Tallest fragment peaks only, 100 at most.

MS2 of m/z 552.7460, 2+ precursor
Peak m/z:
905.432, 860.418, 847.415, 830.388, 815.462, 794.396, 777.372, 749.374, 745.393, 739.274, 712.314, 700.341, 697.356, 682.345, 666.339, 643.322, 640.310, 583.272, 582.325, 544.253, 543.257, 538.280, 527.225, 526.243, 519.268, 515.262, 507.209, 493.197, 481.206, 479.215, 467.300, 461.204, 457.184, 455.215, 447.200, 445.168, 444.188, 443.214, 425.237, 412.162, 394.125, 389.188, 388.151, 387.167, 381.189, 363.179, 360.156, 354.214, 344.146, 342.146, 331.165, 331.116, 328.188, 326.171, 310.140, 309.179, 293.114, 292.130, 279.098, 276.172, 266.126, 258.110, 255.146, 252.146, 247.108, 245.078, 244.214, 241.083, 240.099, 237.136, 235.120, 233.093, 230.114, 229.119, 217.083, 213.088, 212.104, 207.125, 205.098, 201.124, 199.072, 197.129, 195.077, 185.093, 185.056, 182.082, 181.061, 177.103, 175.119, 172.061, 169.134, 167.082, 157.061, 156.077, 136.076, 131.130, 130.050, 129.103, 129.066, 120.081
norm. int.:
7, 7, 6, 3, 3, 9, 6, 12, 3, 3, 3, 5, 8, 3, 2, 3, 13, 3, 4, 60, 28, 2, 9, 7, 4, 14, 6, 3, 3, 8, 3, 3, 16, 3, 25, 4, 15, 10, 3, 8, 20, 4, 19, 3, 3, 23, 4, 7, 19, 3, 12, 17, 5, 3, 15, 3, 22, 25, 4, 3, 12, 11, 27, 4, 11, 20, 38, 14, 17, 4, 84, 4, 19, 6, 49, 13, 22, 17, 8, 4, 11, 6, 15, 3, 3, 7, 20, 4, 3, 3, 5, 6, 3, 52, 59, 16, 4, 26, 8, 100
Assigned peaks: Imm-Y (136.076); y1 (156.077); a2 (217.083); y2 (255.146); b2 (245.078); y6 (697.356); y7 (860.418); y3 (354.214); y2-18 (237.136); y5 (582.325); y4 (467.300)
Possible peptides:
* DEYDDIVVH [99%]
Modifications: none
Calculated mass: 1103.4771 Da
Precursor mass error: +0.3 ppm
Intensity explained: 18%
Bond coverage: 7 of 8
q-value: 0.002
Taxon: Homo sapiens
Measured neutral mass: 1103.477 Da
Order not fixed by the main ion series: D1-E2

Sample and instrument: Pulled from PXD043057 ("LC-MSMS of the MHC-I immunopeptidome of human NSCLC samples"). Sample source (organism): Homo sapiens. No enzymatic digestion preceded the measurement of these peptides. Run on orbitrap.